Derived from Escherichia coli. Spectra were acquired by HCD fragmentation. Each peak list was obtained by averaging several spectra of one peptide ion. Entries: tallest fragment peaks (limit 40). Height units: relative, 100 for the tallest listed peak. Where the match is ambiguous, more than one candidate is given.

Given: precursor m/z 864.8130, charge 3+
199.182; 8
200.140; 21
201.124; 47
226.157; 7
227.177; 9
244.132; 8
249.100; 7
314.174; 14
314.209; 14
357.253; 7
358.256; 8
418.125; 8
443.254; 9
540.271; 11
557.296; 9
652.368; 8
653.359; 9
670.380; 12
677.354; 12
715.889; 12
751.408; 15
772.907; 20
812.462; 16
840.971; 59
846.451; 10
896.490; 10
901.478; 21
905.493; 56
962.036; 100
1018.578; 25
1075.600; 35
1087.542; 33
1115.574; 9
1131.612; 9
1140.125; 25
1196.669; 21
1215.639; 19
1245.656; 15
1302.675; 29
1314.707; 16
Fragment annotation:
m/z 901.478: y8
m/z 1087.542: y10 +GE
m/z 1215.639: y11 +K
m/z 1314.707: y12 +V
m/z 812.462: y15++ +PVI
m/z 840.971: y16++ +G
m/z 905.493: y17++ +E
m/z 962.036: y18++ +I
m/z 1018.578: y19++ +I
m/z 1075.600: y20++ +N
m/z 1140.125: y21++ +E
m/z 1196.669: y22++ +L
m/z 201.124: b2 +TV
m/z 314.209: b3 +L
m/z 443.254: b4 +E
m/z 557.296: b5 +N
m/z 670.380: b6 +I
m/z 896.490: y17-H2O++
m/z 1131.612: y21-NH3++
m/z 540.271: b5-NH3
m/z 652.368: b6-H2O
m/z 653.359: b6-NH3
m/z 199.182: internal-II-CO
m/z 226.157: internal-PK
m/z 227.177: internal-II
m/z 244.132: internal-ATA
Possible peptides:
1. TVLENIIEGPVIVKGEPKEEATAR - firm
Modified residues: none
Chemical formula: C114H194N30O38
Monoisotopic mass: 2591.4170 Da
Bonds covered: 12 of 23
Source protein: L-cystine transport system ATP-binding protein TcyN (tcyN, P37774)
Residues: 101-124
Species: Escherichia coli
Residues the ladder does not order: T1-V2, P10-I12, G15-E16, P17-R24